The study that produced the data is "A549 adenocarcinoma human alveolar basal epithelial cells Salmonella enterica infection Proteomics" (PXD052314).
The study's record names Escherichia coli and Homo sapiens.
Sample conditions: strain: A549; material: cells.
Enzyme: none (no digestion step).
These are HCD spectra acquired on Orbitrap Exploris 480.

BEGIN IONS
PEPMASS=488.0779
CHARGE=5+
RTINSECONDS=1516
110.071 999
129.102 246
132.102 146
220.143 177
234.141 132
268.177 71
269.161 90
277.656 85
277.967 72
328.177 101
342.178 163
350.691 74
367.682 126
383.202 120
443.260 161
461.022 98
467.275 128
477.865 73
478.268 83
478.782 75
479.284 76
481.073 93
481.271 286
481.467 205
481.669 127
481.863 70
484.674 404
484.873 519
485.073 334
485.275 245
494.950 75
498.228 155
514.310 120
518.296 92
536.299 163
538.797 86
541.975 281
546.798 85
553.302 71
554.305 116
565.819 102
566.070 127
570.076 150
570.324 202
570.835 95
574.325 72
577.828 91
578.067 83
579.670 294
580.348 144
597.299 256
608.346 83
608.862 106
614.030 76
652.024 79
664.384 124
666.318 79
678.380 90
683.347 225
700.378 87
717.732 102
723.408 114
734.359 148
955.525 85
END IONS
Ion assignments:
132.102,y(1)
269.161,y(2)
383.202,y(3)
498.228,y(4)
597.299,y(5)
734.359,y(6)
367.682,y(6)++
608.862,y(10)++
518.296,y(13)+++
541.975,y(14)+++
579.670,y(15)+++
700.378,b(6)
350.691,b(6)++
955.525,b(9)
478.268,b(9)++
546.798,b(10)++
614.030,b(16)+++
723.408,b(19)+++
536.299,y(9)-NH3++
664.384,y(11)-NH3++
268.177,b(2)-NH3
467.275,b(4)-NH3
234.141,b(4)-NH3++
554.305,b(5)-NH3
277.656,b(5)-NH3++
683.347,b(6)-NH3
342.178,b(6)-NH3++
484.674,prec-NH3^5
110.071,imm(H)
484.873,prec-NH3^5 iso1
485.073,prec-NH3^5 iso2
485.275,prec-NH3^5 iso3
Proposed sequence: KRAQSELAAHQKKILHVDNHI
How sure: near certain, 99%
Chemical formula: C106H178N36O30 | Calculated mass: 2435.3510 Da | Mass error: +0.9 ppm | Intensity explained: 62% | Cleavages seen: 12 of 20 | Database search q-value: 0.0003 | Species: Homo sapiens | Observed mass: 2435.353 Da